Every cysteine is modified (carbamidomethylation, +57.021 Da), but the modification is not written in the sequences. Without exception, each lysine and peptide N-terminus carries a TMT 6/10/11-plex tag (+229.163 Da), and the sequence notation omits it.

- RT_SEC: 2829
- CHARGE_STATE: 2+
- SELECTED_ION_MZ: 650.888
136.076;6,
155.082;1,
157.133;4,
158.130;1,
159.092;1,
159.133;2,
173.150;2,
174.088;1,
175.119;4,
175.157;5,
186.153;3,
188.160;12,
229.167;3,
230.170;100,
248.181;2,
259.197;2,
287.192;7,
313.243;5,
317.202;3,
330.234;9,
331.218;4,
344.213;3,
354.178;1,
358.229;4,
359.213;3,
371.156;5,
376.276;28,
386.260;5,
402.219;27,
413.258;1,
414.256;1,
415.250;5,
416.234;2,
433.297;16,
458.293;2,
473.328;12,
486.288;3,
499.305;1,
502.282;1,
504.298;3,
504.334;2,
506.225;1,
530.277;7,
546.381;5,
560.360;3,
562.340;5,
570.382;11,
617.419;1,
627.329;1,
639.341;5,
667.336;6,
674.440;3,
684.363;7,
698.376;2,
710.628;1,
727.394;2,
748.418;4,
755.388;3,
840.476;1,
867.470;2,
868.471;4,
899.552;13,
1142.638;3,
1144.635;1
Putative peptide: GDPQGALGK (99%)
PTMs: only the fixed ones; Chemical formula: C51[13C]8H99N13[15N]2O17; Intensity explained: 55%; Protein's organism: Mus musculus; Observed mass: 1299.761 Da
Peak labels: 230.170 [tag ion], 376.276 [y1], 402.219 [b2], 433.297 [y2], 899.552 [y7], 287.192 [b1], 546.381 [y3], 868.471 [b7], 755.388 [b6], 674.440 [y5], 259.197 [a1], 727.394 [a6], 354.178 [internal PQGA], 627.329 [b4], 617.419 [y4], 840.476 [a7]

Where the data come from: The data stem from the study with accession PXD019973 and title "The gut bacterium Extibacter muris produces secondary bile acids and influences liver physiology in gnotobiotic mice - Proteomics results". The specimen is from Mus musculus. Sample details: material: liver. Protein cleavage by trypsin. The instrument used was Q Exactive HF.